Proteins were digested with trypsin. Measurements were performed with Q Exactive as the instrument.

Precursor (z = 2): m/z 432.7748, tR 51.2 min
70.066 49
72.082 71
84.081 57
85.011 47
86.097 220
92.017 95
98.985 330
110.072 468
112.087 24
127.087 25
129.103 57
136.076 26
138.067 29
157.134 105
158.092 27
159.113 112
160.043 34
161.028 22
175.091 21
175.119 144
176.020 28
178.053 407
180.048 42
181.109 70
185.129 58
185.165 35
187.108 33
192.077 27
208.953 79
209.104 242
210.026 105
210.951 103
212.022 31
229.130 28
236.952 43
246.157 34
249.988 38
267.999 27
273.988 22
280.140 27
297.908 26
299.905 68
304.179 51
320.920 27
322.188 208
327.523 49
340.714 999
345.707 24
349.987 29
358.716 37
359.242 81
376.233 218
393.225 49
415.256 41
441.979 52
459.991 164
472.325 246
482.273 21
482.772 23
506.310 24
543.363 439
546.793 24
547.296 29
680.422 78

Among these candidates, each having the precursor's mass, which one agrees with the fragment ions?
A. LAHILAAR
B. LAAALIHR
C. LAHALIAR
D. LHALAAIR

Result: C, LAHALIAR. Count the b and y ions that match: 8 for A, 5 for B, 12 for C and 6 for D.

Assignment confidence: firm, 99%
Assignments: Imm-L/I = 86.097 | Imm-H = 110.072 | Imm-R-NH3 = 112.087 | a2 = 157.134 | y1-NH3 = 158.092 | y1 = 175.119 | internal-AH-CO = 181.109 | b2 = 185.129 | internal-AH = 209.104 | y2-NH3 = 229.130 | y2 = 246.157 | internal-AHA = 280.140 | b3-H2O = 304.179 | b3 = 322.188 | y6 2+ = 340.714 | y3 = 359.242 | y7 2+ = 376.233 | b4 = 393.225 | y4 = 472.325 | b5 = 506.310 | y5 = 543.363 | y6 = 680.422